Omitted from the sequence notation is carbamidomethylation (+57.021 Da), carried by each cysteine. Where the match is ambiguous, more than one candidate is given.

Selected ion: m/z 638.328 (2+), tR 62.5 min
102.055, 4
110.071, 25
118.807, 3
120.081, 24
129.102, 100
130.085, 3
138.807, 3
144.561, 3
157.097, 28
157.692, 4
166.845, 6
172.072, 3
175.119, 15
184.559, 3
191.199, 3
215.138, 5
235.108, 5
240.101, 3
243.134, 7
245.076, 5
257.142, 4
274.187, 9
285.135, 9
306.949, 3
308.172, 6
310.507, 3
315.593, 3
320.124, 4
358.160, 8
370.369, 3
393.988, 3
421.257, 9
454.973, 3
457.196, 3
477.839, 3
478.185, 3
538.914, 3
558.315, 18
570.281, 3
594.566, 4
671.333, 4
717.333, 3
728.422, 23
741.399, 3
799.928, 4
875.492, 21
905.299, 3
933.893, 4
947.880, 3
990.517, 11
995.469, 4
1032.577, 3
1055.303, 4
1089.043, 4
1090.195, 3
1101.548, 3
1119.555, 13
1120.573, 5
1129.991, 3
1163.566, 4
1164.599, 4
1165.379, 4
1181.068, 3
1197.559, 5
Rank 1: (+43.01)-IEDFGLHFVR [high, 99%]
Modifications: carbamylation on the N-terminus; Calculated monoisotopic mass: 1274.6408 Da; Share of listed intensity explained: 66%; Backbone bonds with an ion: 8 of 9; Protein: Inositol polyphosphate 5-phosphatase K (INPP5K, Q9BT40); Position in protein: 197-206; Stretches of unproven order: G5-L6
Peak labels:
102.055, 4 <immonium E>
110.071, 25 <immonium H>
118.807, 3 <n/a>
120.081, 24 <immonium F>
129.102, 100 <a1>
130.085, 3 <n/a>
138.807, 3 <n/a>
144.561, 3 <n/a>
157.097, 28 <b1>
157.692, 4 <n/a>
166.845, 6 <n/a>
172.072, 3 <n/a>
175.119, 15 <y1>
184.559, 3 <n/a>
191.199, 3 <n/a>
215.138, 5 <n/a>
235.108, 5 <n/a>
240.101, 3 <n/a>
243.134, 7 <n/a>
245.076, 5 <int. ED>
257.142, 4 <int. HF-CO>
274.187, 9 <y2>
285.135, 9 <int. HF>
306.949, 3 <n/a>
308.172, 6 <int. GLH>
310.507, 3 <n/a>
315.593, 3 <n/a>
320.124, 4 <int. DFG>
358.160, 8 <n/a>
370.369, 3 <n/a>
393.988, 3 <n/a>
421.257, 9 <y3>
454.973, 3 <n/a>
457.196, 3 <n/a>
477.839, 3 <n/a>
478.185, 3 <n/a>
538.914, 3 <n/a>
558.315, 18 <y4>
570.281, 3 <n/a>
594.566, 4 <n/a>
671.333, 4 <n/a>
717.333, 3 <n/a>
728.422, 23 <y6>
741.399, 3 <n/a>
799.928, 4 <n/a>
875.492, 21 <y7>
905.299, 3 <n/a>
933.893, 4 <n/a>
947.880, 3 <n/a>
990.517, 11 <y8>
995.469, 4 <n/a>
1032.577, 3 <n/a>
1055.303, 4 <n/a>
1089.043, 4 <n/a>
1090.195, 3 <n/a>
1101.548, 3 <b9>
1119.555, 13 <y9>
1120.573, 5 <n/a>
1129.991, 3 <n/a>
1163.566, 4 <n/a>
1164.599, 4 <n/a>
1165.379, 4 <n/a>
1181.068, 3 <n/a>
1197.559, 5 <n/a>

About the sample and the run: Biological source: Homo sapiens. Sample details: clinical group: histologically normal; time: adult; material: monocytes; extract: basic reversed-phase peptide fractionation; method: basic reversed-phase fractionation, LTQ Orbitrap Velos; fraction: 17. Peptides were generated by digestion with trypsin. Note that fragmentation was by HCD.